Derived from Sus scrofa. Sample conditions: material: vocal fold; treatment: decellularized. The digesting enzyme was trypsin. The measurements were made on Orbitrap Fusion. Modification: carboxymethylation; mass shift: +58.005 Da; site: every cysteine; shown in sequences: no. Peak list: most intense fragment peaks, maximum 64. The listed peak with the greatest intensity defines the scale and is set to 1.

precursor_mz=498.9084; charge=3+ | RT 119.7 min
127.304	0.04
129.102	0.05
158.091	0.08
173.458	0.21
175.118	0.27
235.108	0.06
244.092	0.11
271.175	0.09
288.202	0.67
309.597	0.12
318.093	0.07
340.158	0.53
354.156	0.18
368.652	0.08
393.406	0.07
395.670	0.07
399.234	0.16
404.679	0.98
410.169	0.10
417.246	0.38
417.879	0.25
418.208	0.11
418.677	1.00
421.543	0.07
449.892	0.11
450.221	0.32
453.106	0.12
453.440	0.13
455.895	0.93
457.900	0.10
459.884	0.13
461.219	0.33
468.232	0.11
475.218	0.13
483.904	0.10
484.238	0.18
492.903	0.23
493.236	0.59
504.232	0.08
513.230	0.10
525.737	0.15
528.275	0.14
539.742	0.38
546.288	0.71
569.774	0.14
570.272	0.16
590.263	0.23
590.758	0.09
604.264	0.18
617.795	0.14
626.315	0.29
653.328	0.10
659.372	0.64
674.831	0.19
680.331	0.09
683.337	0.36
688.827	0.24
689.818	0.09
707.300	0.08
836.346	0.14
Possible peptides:
* DDLALFCLQ(+0.98)ELR, probability 99%
PTMs: deamidation on Q9 | Chemical formula: C65H103N15O23S | Mass error: -2.6 ppm | Matched intensity: 31% | Backbone bonds with an ion: 6 of 11 | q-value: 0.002
Fragment assignments:
127.304	0.04 ?
129.102	0.05 ?
158.091	0.08 y(1)-NH3+
173.458	0.21 ?
175.118	0.27 y(1)+
235.108	0.06 ?
244.092	0.11 ?
271.175	0.09 y(2)-NH3+
288.202	0.67 y(2)+
309.597	0.12 ?
318.093	0.07 ?
340.158	0.53 ?
354.156	0.18 ?
368.652	0.08 ?
393.406	0.07 ?
395.670	0.07 ?
399.234	0.16 y(3)-H2O+
404.679	0.98 ?
410.169	0.10 ?
417.246	0.38 y(3)+
417.879	0.25 ?
418.208	0.11 ?
418.677	1.00 ?
421.543	0.07 ?
449.892	0.11 ?
450.221	0.32 ?
453.106	0.12 ?
453.440	0.13 ?
455.895	0.93 ?
457.900	0.10 ?
459.884	0.13 ?
461.219	0.33 ?
468.232	0.11 ?
475.218	0.13 y(7)-H2O++
483.904	0.10 ?
484.238	0.18 y(7)++
492.903	0.23 prec-H2O+++
493.236	0.59 prec-NH3+++
504.232	0.08 ?
513.230	0.10 ?
525.737	0.15 ?
528.275	0.14 b(5)+
539.742	0.38 ?
546.288	0.71 y(4)+
569.774	0.14 ?
570.272	0.16 ?
590.263	0.23 ?
590.758	0.09 ?
604.264	0.18 ?
617.795	0.14 ?
626.315	0.29 ?
653.328	0.10 ?
659.372	0.64 y(5)+
674.831	0.19 ?
680.331	0.09 ?
683.337	0.36 ?
688.827	0.24 ?
689.818	0.09 ?
707.300	0.08 ?
836.346	0.14 b(7)+